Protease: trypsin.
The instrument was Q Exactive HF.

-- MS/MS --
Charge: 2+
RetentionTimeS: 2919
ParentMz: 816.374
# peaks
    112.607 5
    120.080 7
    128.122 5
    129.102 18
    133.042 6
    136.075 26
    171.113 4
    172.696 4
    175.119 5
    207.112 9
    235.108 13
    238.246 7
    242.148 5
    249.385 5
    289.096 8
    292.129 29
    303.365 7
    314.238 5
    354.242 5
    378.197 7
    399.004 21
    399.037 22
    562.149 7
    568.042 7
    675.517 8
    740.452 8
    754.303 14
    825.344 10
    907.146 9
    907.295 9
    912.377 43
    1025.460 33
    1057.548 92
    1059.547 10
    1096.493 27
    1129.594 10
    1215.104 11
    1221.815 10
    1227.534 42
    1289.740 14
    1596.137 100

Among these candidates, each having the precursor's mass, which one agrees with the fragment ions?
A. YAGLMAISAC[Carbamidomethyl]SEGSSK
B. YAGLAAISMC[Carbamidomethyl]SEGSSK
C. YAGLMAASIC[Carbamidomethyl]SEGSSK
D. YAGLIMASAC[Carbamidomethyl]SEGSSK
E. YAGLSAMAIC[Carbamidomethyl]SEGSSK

Answer: A
Matched b and y ions by option: 9 for A, 5 for B, 7 for C, 7 for D and 5 for E.

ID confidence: 0.99
Marked peaks: 129.10 [y1-H2O]; 133.04 [imm(C(cam))]; 136.08 [imm(Y)]; 207.11 [a2]; 235.11 [b2]; 242.15 [internal AGL]; 292.13 [b3]; 378.20 [y4]; 754.30 [y7]; 825.34 [y8]; 912.38 [y9]; 1025.46 [y10]; 1096.49 [y11]; 1227.53 [y12]